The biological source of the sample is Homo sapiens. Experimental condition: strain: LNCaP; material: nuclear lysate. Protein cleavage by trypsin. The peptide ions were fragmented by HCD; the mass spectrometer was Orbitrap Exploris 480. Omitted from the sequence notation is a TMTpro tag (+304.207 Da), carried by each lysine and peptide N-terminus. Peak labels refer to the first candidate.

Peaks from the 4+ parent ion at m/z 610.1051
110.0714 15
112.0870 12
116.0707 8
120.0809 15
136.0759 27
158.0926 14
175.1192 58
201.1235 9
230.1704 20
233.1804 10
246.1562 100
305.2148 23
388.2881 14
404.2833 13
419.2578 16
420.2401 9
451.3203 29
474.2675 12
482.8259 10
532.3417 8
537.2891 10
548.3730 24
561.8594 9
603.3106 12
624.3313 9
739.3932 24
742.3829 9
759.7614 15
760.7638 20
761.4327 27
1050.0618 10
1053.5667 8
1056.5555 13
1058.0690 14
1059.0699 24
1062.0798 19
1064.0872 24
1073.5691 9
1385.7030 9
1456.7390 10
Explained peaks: 112.0870 [imm(R-NH3)]; 158.0926 [y1-NH3]; 175.1192 [y1]; 201.1235 [int. SL]; 246.1562 [y2]; 305.2148 [cleaved tag]; 419.2578 [b1]; 474.2675 [y4]; 482.8259 [b3 2+]; 532.3417 [b2]; 537.2891 [y9 2+]; 561.8594 [b5 2+]; 603.3106 [y5]; 742.3829 [y6-NH3]; 1073.5691 [y9]; 1385.7030 [y12-NH3]; 1456.7390 [y13-NH3]
Suggested sequence: NLKASLENSLREVEAR (0.99)
Theoretical neutral mass: 2436.3946 Da | Precursor mass error: -1.3 ppm | Bonds covered: 9 of 15 | Protein match: Keratin, type I cytoskeletal 18 (KRT18, P05783) | Residues: 315-330 | Organism: Homo sapiens | Measured neutral mass: 2436.391 Da